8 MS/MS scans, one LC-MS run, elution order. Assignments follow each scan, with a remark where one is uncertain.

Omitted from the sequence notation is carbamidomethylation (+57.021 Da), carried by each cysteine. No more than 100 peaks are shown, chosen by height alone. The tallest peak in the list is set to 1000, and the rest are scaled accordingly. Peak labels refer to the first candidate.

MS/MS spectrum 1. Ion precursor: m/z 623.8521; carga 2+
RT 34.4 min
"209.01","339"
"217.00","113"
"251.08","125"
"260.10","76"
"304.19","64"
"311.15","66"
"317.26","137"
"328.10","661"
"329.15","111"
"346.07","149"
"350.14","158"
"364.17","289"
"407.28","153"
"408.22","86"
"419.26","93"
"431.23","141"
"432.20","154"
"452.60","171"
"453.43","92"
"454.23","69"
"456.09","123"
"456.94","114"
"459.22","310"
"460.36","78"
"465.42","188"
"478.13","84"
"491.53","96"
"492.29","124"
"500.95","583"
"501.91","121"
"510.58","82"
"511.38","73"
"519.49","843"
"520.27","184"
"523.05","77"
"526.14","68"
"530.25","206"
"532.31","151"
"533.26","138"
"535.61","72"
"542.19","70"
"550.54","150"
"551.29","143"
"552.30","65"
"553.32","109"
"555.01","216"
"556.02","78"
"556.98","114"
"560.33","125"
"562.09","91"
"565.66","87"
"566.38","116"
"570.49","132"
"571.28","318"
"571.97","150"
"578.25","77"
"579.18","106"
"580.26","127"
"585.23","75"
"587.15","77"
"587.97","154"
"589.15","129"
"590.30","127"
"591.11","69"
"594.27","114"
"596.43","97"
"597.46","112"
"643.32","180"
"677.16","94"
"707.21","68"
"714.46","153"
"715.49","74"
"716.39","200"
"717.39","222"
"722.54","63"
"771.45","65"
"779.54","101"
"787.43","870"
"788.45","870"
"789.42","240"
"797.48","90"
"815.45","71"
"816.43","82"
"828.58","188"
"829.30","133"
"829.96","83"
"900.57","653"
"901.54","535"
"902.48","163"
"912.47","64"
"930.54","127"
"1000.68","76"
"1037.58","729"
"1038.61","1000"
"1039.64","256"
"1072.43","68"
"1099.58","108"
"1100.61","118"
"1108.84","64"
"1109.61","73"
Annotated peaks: 209.01 -> b2, 317.26 -> y3, 328.10 -> b3-H2O, 346.07 -> b3, 431.23 -> a4, 432.20 -> y4, 459.22 -> b4, 460.36 -> b4 iso1, 530.25 -> b5, 533.26 -> y5, 643.32 -> b6, 714.46 -> b7, 715.49 -> b7 iso1, 717.39 -> y7, 771.45 -> y8-NH3, 788.45 -> y8, 789.42 -> y8 iso1, 797.48 -> b8-H2O, 815.45 -> b8, 901.54 -> y9, 902.48 -> y9 iso1, 912.47 -> b9-H2O, 930.54 -> b9, 1038.61 -> y10, 1039.64 -> y10 iso1, 1100.61 -> b11, 1109.61 -> y11
Proposed peptide: HAHIALATN[Deamidated]AVK, probability 0.90; or HAHIALATNAVK selected as M+1, probability 0.10
A deamidated peptide is hard to tell from a heavier isotope of the unmodified one.
Theoretical neutral mass: 1245.6830 Da
Precursor mass error: +5.4 ppm
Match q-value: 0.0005
Protein's organism: Mesomycoplasma hyopneumoniae

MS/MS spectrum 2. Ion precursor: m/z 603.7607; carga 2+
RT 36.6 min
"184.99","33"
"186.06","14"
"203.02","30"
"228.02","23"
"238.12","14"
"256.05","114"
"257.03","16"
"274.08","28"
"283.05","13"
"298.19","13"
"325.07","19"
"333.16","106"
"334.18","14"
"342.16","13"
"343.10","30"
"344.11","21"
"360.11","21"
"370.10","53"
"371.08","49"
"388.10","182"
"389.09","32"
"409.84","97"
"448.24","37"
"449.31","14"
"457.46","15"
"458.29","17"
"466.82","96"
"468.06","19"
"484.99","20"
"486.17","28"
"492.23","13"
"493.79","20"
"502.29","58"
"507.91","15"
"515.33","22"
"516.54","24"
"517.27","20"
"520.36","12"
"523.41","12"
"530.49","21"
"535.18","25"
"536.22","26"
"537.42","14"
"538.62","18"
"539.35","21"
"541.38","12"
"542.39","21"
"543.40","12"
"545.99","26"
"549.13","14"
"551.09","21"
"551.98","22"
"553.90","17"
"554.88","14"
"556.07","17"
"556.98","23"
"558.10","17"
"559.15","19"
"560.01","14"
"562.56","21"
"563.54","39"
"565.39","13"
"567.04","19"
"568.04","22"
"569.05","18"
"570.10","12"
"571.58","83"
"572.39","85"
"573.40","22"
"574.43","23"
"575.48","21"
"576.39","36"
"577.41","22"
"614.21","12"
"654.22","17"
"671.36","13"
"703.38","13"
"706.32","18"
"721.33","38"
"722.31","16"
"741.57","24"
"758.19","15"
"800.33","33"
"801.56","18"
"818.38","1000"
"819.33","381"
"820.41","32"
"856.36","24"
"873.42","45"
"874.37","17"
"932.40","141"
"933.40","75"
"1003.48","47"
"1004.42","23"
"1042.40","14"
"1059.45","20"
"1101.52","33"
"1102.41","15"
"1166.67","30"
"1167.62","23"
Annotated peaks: 184.99 -> b2-H2O, 203.02 -> b2, 256.05 -> b3-H2O, 274.08 -> b3, 333.16 -> y2, 360.11 -> a4, 370.10 -> b4-H2O, 388.10 -> b4, 389.09 -> b4 iso1, 409.84 -> y7²⁺, 448.24 -> y3, 449.31 -> y3 iso1, 466.82 -> y8²⁺, 502.29 -> y9²⁺, 535.18 -> y4, 721.33 -> y6, 722.31 -> y6 iso1, 800.33 -> y7-H2O, 818.38 -> y7, 819.33 -> y7 iso1, 856.36 -> b9-NH3, 873.42 -> b9, 874.37 -> b9 iso1, 932.40 -> y8, 933.40 -> y8 iso1, 1003.48 -> y9, 1004.42 -> y9 iso1
Proposed peptide: DSANPEGSDWK selected as M+1, probability 0.99
Theoretical neutral mass: 1204.4996 Da
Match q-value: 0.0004
Protein's organism: Mesomycoplasma hyopneumoniae

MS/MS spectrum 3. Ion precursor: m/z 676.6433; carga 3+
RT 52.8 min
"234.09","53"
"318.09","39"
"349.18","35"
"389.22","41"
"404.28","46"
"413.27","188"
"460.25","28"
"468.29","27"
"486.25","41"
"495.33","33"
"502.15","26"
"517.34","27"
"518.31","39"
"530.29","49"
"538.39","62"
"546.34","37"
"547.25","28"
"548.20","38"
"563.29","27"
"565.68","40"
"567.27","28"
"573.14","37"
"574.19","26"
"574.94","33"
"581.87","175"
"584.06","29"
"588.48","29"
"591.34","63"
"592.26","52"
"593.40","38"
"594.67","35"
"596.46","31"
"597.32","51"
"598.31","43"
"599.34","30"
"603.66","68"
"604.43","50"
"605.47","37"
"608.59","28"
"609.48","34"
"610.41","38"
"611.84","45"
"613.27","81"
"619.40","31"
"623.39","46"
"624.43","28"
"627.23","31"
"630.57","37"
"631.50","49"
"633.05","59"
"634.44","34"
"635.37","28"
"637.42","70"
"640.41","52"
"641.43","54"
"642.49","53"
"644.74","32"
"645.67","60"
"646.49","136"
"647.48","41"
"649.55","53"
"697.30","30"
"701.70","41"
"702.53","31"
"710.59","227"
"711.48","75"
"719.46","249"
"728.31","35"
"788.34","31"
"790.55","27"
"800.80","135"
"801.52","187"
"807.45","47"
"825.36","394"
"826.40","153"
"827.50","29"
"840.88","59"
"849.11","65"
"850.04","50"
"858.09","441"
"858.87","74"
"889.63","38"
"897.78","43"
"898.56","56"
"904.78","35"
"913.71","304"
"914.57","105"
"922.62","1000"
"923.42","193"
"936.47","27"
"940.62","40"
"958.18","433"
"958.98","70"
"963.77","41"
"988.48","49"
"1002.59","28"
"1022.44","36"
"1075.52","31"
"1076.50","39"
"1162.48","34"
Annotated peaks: 349.18 -> y3, 413.27 -> y7²⁺, 581.87 -> y10²⁺, 591.34 -> b5, 646.49 -> y11-H2O²⁺, 710.59 -> y12-H2O²⁺, 719.46 -> b6 or y12²⁺, 728.31 -> y6, 800.80 -> y13²⁺, 825.36 -> y7, 826.40 -> y7 iso1, 858.09 -> y14²⁺, 913.71 -> y15-H2O²⁺, 922.62 -> y15²⁺, 958.18 -> y16²⁺, 988.48 -> y8, 1075.52 -> y9, 1162.48 -> y10
Proposed peptide: LAENYQFSSYPNQHN[Deamidated]SK, probability 0.60; or LAENYQFSSYPN[Deamidated]QHNSK, probability 0.35
Positional isomers that this scan does not fully resolve.
Protein's organism: Mesomycoplasma hyopneumoniae

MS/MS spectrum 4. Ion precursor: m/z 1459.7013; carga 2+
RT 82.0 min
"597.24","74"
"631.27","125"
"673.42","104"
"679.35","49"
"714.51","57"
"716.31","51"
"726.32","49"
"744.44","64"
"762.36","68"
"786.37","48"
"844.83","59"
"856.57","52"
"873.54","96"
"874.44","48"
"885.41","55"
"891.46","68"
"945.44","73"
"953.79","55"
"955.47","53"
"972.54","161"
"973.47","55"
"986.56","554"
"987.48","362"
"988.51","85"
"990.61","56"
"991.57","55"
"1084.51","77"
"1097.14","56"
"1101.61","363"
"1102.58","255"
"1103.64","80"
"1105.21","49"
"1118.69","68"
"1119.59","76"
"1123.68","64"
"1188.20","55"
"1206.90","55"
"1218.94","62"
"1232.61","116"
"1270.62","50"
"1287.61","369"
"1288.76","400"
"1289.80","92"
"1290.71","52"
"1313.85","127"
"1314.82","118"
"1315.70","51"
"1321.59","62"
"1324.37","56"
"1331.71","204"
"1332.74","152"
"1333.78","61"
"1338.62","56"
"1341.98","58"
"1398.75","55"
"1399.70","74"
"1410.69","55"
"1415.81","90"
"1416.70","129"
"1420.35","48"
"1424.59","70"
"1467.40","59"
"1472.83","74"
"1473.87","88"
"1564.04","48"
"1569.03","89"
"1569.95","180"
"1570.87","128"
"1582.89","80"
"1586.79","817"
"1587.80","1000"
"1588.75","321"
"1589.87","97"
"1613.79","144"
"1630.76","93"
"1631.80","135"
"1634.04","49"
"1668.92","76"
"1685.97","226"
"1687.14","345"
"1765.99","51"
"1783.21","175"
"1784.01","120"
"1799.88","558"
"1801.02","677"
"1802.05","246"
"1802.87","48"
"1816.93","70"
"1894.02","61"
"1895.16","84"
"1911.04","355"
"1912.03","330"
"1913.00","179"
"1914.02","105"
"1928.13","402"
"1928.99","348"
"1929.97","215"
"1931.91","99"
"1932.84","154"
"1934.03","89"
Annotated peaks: 631.27 -> b6-H2O, 673.42 -> y6, 744.44 -> b7-H2O, 762.36 -> b7, 873.54 -> b8-H2O, 874.44 -> b8-H2O iso1, 891.46 -> b8, 972.54 -> b9-H2O, 973.47 -> b9-H2O iso1, 990.61 -> b9, 1084.51 -> y10-H2O, 1101.61 -> b10-NH3, 1118.69 -> b10, 1232.61 -> b11, 1270.62 -> y11-H2O, 1288.76 -> y11, 1289.80 -> y11 iso1, 1313.85 -> b12-H2O, 1331.71 -> b12, 1332.74 -> b12 iso1, 1398.75 -> y12-H2O, 1399.70 -> y12-NH3, 1416.70 -> y12, 1473.87 -> y13, 1587.80 -> y14, 1588.75 -> y14 iso1, 1613.79 -> b15-NH3, 1630.76 -> b15, 1668.92 -> y15-H2O, 1687.14 -> y15, 1799.88 -> b16-NH3, 1801.02 -> y16, 1802.05 -> y16 iso1, 1816.93 -> b16, 1928.99 -> y17, 1929.97 -> y17 iso1, 1931.91 -> b17
Proposed peptide: FEGTDVIEVQNVNGQWDGQQ[Deamidated]NLVEAK, probability 0.20; or FEGTDVIEVQNVNGQWDGQ[Deamidated]QNLVEAK, probability 0.15; or FEGTDVIEVQNVN[Deamidated]GQWDGQQNLVEAK, probability 0.15; or FEGTDVIEVQNVNGQWDGQQN[Deamidated]LVEAK, probability 0.15

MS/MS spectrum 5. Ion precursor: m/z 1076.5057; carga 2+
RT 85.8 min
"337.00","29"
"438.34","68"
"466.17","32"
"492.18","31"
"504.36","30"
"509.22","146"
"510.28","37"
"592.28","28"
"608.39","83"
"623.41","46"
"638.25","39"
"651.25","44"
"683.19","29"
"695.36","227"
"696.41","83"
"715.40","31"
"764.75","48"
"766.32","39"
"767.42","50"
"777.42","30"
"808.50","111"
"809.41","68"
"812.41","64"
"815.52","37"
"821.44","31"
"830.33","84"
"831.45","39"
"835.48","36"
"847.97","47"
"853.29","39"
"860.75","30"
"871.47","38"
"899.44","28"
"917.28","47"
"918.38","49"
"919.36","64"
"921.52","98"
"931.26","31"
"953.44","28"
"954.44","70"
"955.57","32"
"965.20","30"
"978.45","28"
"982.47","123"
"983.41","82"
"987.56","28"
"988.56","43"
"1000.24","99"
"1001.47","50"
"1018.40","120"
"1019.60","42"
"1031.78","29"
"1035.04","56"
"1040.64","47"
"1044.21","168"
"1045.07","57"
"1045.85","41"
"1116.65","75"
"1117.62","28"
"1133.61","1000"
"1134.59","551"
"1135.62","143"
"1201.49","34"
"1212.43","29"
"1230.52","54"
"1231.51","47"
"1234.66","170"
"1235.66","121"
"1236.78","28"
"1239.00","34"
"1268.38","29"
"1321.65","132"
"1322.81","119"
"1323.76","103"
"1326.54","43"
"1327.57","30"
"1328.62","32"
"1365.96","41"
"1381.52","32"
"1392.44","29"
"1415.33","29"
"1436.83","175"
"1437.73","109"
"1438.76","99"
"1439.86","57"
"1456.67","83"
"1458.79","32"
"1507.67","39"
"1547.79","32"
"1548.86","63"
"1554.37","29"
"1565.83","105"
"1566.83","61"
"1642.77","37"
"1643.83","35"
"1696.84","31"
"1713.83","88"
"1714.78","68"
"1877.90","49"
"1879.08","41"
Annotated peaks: 438.34 -> y3, 492.18 -> y4-NH3, 509.22 -> y4, 510.28 -> y4 iso1, 608.39 -> y5, 695.36 -> y6, 696.41 -> y6 iso1, 715.40 -> b6, 808.50 -> y7, 809.41 -> y7 iso1, 812.41 -> b7-H2O, 830.33 -> b7, 831.45 -> b7 iso1, 899.44 -> b8-H2O, 917.28 -> b8, 921.52 -> y8, 1018.40 -> b9, 1116.65 -> y10-NH3, 1117.62 -> y10-NH3 iso1, 1133.61 -> y10, 1134.59 -> y10 iso1, 1212.43 -> b11-H2O, 1230.52 -> b11, 1231.51 -> b11 iso1, 1234.66 -> y11, 1235.66 -> y11 iso1, 1321.65 -> y12, 1322.81 -> y12 iso1, 1436.83 -> y13, 1437.73 -> y13 iso1, 1456.67 -> b13, 1547.79 -> y14-H2O, 1548.86 -> y14-NH3, 1565.83 -> y14, 1566.83 -> y14 iso1, 1642.77 -> b15, 1643.83 -> b15 iso1, 1713.83 -> b16, 1714.78 -> b16 iso1
Proposed peptide: FGYAM[Oxidation]EDSTPDLLSVAYQK selected as M+1, probability 0.99
Theoretical neutral mass: 2149.9878 Da
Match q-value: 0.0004
Protein's organism: Mesomycoplasma hyopneumoniae

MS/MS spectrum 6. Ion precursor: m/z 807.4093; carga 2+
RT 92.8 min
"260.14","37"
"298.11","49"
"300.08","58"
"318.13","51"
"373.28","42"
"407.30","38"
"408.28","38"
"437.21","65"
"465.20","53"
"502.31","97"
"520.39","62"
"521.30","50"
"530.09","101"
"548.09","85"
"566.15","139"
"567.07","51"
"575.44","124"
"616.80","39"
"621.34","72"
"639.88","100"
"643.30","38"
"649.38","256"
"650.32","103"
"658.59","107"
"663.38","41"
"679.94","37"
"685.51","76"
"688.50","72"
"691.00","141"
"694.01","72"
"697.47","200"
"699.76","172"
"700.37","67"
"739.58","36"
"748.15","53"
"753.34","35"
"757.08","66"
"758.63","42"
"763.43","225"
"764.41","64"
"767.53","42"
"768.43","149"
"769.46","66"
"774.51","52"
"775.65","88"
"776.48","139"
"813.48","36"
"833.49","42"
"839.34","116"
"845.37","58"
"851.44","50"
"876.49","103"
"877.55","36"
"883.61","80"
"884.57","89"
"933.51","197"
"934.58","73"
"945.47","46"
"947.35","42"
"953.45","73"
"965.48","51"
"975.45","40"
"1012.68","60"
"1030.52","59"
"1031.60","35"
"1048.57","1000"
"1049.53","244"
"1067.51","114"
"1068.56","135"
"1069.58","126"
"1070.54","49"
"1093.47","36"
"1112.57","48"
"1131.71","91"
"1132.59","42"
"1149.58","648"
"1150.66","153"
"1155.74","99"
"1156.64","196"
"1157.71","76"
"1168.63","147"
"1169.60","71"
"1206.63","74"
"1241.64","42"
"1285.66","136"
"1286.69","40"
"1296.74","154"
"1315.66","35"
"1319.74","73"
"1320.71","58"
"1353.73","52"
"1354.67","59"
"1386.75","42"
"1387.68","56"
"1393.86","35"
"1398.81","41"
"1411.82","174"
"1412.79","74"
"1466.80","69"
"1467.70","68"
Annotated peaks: 260.14 -> y2, 300.08 -> b3-H2O, 318.13 -> b3, 373.28 -> y3, 437.21 -> a4, 465.20 -> b4, 502.31 -> y4, 548.09 -> b5-H2O, 566.15 -> b5, 567.07 -> b5 iso1, 575.44 -> y10²⁺, 639.88 -> y11-H2O²⁺, 649.38 -> y5, 650.32 -> y5 iso1, 663.38 -> b6-H2O, 697.47 -> y12-H2O²⁺, 763.43 -> y6, 764.41 -> y6 iso1, 851.44 -> b8, 876.49 -> y7, 877.55 -> y7 iso1, 933.51 -> y8, 934.58 -> y8 iso1, 947.35 -> b9-H2O, 965.48 -> b9, 1030.52 -> y9-H2O, 1048.57 -> y9, 1049.53 -> y9 iso1, 1112.57 -> b10, 1149.58 -> y10, 1150.66 -> y10 iso1, 1241.64 -> b11, 1296.74 -> y11, 1354.67 -> b12, 1411.82 -> y12, 1412.79 -> y12 iso1, 1467.70 -> b13
Proposed peptide: TTDFTN[Deamidated]GLNFEILK, probability 0.98
Theoretical neutral mass: 1612.7985 Da
Precursor mass error: +3.5 ppm
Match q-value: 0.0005
Protein's organism: Mesomycoplasma hyopneumoniae

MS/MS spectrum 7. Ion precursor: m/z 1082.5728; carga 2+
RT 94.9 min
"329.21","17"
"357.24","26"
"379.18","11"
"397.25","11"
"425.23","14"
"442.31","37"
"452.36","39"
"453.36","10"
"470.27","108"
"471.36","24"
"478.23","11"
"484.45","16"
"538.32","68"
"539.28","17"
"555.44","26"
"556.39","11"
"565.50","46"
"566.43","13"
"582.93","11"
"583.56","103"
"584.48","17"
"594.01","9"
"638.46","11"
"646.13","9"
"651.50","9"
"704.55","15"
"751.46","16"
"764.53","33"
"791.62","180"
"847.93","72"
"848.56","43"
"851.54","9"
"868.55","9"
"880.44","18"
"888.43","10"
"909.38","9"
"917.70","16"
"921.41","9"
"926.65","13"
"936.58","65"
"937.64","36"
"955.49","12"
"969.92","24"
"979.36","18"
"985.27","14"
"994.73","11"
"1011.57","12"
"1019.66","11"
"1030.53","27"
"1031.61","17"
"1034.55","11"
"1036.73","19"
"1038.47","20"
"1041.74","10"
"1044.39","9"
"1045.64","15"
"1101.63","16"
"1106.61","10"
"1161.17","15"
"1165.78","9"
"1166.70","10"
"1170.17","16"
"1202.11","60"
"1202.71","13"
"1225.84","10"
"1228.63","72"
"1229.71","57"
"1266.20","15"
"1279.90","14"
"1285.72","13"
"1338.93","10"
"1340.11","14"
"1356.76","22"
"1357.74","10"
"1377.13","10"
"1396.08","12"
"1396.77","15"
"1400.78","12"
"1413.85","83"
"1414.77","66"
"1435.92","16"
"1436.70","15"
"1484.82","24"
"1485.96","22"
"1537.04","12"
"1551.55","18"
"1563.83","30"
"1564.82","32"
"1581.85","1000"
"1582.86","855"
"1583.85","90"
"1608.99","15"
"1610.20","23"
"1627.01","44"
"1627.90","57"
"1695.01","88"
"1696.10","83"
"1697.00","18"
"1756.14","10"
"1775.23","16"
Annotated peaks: 442.31 -> a5, 452.36 -> b5-H2O, 453.36 -> b5-H2O iso1, 470.27 -> b5, 471.36 -> b5 iso1, 538.32 -> y4, 539.28 -> y4 iso1, 555.44 -> a6, 565.50 -> b6-H2O, 566.43 -> b6-H2O iso1, 583.56 -> b6, 584.48 -> b6 iso1, 764.53 -> y6, 791.62 -> y14²⁺, 847.93 -> y15²⁺, 969.92 -> y18²⁺, 1356.76 -> y11, 1357.74 -> y11 iso1, 1413.85 -> y12, 1414.77 -> y12 iso1, 1484.82 -> y13, 1563.83 -> y14-H2O, 1564.82 -> y14-NH3, 1581.85 -> y14, 1582.86 -> y14 iso1, 1627.01 -> b16, 1695.01 -> y15, 1696.10 -> y15 iso1
Proposed peptide: ILSGVIPAGQYEGDLIFEDK, probability 0.90
Theoretical neutral mass: 2163.1100 Da
Precursor mass error: +9.7 ppm
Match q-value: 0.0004
Protein's organism: Mesomycoplasma hyopneumoniae

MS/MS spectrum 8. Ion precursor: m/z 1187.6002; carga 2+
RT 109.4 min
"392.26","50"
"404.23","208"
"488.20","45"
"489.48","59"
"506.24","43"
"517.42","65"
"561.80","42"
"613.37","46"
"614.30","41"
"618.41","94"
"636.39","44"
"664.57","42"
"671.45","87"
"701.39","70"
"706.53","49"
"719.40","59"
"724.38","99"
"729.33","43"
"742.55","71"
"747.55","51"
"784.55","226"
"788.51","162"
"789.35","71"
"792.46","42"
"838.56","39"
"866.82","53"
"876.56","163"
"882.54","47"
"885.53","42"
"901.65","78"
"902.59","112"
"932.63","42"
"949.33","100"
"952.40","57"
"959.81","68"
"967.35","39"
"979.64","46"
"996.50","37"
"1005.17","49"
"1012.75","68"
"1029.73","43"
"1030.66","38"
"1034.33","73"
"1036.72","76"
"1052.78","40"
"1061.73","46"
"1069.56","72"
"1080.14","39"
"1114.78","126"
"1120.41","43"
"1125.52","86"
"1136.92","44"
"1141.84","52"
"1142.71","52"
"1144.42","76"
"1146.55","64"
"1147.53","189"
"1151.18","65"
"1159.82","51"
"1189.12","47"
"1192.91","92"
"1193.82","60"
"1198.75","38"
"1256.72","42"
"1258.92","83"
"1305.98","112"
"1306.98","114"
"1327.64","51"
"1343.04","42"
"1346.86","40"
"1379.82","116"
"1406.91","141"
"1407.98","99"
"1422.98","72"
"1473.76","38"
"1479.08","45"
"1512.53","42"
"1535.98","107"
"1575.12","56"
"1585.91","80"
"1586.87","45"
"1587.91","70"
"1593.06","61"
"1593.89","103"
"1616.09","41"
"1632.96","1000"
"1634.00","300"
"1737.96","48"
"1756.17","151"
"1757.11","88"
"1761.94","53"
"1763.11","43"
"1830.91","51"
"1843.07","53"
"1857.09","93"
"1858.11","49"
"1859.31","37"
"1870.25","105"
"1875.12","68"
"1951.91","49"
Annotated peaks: 488.20 -> b4-H2O, 489.48 -> b4-NH3, 506.24 -> b4, 517.42 -> y5, 618.41 -> y6, 788.51 -> y8, 789.35 -> y8 iso1, 901.65 -> y9, 1012.75 -> y10-NH3, 1029.73 -> y10, 1052.78 -> b9-NH3, 1069.56 -> b9, 1192.91 -> y11, 1193.82 -> y11 iso1, 1305.98 -> y12, 1306.98 -> y12 iso1, 1327.64 -> b11-H2O, 1406.91 -> y13, 1407.98 -> y13 iso1, 1473.76 -> b12, 1535.98 -> y14, 1575.12 -> y15-H2O, 1593.06 -> y15, 1756.17 -> y16
Proposed peptide: N[Deamidated]FNEIYGETIYQIGLTGLEAK, probability 0.55; or NFN[Deamidated]EIYGETIYQIGLTGLEAK, probability 0.30
Protein's organism: Mesomycoplasma hyopneumoniae

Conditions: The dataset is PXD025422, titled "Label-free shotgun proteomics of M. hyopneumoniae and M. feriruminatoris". Organisms in this study: Mesomycoplasma hyopneumoniae 232 and Mycoplasma feriruminatoris. Proteins were subjected to digestion with trypsin. The peptide ions were fragmented by CID; the mass spectrometer was LTQ Orbitrap Velos. MS2 resolution: low (0.5 m/z tolerance).